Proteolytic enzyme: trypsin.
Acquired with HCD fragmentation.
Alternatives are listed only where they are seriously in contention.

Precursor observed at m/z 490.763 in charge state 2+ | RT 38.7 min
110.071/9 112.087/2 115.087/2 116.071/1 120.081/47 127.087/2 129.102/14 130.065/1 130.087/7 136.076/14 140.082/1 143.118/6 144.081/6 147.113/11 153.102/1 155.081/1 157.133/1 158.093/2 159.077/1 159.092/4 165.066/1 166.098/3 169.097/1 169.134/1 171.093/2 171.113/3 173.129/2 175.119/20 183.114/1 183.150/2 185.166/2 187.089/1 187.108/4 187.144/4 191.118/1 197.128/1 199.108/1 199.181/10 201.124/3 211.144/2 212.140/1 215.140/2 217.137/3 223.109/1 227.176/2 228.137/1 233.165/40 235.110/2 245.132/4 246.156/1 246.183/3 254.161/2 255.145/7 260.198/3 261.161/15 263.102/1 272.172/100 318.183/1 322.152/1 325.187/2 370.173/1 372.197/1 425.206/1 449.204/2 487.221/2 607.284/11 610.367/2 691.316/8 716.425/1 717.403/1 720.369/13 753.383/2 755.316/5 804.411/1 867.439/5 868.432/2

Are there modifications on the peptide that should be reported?
No, none.

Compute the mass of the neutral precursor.
Evaluating 2 × (m/z − 1.00728) gives 979.511 Da.

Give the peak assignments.
  112.087 imm. R-NH3
  120.081 imm. F
  136.076 imm. Y
  143.118 int IG-CO
  158.093 y1-NH3
  171.113 int IG
  175.119 y1
  233.165 a2
  254.161 y2-H2O
  255.145 y2-NH3
  261.161 b2
  272.172 y2
  318.183 int FIG
  370.173 y3-NH3
  449.204 int IGYD
  607.284 y5
  720.369 y6
  867.439 y7

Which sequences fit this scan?
IFIGYDPR, 95%

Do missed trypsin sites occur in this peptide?
No.

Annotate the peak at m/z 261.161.
m/z 261.161 corresponds to b2, i.e. the first 2 residues (IF), charge 1+.

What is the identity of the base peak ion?
The identity of the m/z 272.172 peak is y2: the last 2 residues (PR), charge 1+.